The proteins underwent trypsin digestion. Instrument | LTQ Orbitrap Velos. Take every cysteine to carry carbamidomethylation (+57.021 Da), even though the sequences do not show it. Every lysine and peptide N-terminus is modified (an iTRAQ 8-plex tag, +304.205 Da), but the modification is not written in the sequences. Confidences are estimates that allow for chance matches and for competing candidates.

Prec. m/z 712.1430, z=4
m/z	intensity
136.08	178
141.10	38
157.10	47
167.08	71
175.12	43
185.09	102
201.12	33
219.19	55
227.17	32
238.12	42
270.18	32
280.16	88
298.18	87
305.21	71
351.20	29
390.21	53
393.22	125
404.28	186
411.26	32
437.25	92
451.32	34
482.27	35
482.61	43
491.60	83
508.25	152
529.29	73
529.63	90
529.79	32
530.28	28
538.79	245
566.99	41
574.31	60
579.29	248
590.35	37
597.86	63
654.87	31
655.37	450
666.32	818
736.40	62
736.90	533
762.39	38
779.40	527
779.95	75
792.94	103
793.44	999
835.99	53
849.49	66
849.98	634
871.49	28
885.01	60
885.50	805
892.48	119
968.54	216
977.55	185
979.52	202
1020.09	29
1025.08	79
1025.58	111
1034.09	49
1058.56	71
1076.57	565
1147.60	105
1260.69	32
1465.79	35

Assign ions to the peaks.
y1 +R: 175.12
y3 +FA: 393.22
y4 +D: 508.25
y5 +A: 579.29
y6 +S: 666.32
y7 +L: 779.40
y7^2: 390.21
y8 +I: 892.48
y9 +S: 979.52
y10 +P: 1076.57
y10^2: 538.79
y11 +A: 1147.60
y11^2: 574.31
y12 +I: 1260.69
b1 +V: 404.28
b5^2: 597.86
b6^2 +D: 655.37
b7^2 +Y: 736.90
b8^2 +L: 793.44
b9^2 +I: 849.98
b10^2 +A: 885.50
b12^2 +PS: 977.55
b13^2 +I: 1034.09
y10-H2O: 1058.56
y10-H2O^2: 529.79
b12-H2O^2: 968.54
b13-H2O^2: 1025.08
b13-NH3^2: 1025.58
internal PS-CO: 157.10
internal PS-H2O: 167.08
internal PS: 185.09
internal SI: 201.12
internal LI: 227.17
internal PSI-H2O: 280.16
internal PSI: 298.18
internal PSIL: 411.26
Y immonium: 136.08
intact tag: 305.21

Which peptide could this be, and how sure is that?
VWGDKDYLIAPSILSADFAR, near certain, 99%

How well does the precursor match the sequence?
Referenced to the computed m/z of 712.1482, the error is -7.2 ppm.

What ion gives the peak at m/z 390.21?
Assignment for m/z 390.21: y7^2, i.e. the last 7 residues (LSADFAR), charge 2+.

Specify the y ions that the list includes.
y1, y3, y4, y5, y6, y7, y8, y9, y10, y11 and y12.

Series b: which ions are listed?
b1, b5, b6, b7, b8, b9, b10, b12 and b13.